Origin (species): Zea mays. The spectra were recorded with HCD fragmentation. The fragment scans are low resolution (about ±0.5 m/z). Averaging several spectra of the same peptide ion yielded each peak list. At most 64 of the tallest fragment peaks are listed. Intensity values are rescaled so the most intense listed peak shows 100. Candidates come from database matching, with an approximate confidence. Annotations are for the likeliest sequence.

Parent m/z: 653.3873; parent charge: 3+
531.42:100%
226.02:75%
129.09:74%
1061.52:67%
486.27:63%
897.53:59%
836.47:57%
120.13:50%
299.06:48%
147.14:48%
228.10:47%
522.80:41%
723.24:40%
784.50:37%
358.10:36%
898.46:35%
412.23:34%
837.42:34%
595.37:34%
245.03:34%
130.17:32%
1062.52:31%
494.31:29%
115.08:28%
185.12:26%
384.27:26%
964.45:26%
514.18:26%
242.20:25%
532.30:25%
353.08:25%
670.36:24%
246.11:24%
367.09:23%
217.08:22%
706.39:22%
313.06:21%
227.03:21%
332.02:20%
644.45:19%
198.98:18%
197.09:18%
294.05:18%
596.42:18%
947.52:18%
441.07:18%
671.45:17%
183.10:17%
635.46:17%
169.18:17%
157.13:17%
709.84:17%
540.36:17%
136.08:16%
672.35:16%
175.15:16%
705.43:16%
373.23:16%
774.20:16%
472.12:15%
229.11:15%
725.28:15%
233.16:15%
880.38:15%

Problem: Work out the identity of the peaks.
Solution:
y1 +K: 147.14
y3^2+ +FV: 197.09
y4 +T: 494.31
y5 +T: 595.37
y6 +Q: 723.24
y7 +L: 836.47
y8 +Q: 964.45
y9 +P: 1061.52
y9^2+: 531.42
y12^2+ +PFL: 709.84
y13^2+ +K: 774.20
b2 +GG: 115.08
b3 +I: 228.10
b4 +A: 299.06
b5 +L: 412.23
b6 +K: 540.36
b8 +PF: 784.50
b9 +L: 897.53
y1-H2O: 129.09
y6-NH3: 706.39
y8-NH3: 947.52
a5: 384.27
imm F: 120.13
y7 isotope: 837.42
b9 isotope: 898.46
y9 isotope: 1062.52

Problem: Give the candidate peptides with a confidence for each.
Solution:
#1 GGIALKPFLPQLQTTFVK	99%

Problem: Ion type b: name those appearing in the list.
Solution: b2, b3, b4, b5, b6, b8 and b9.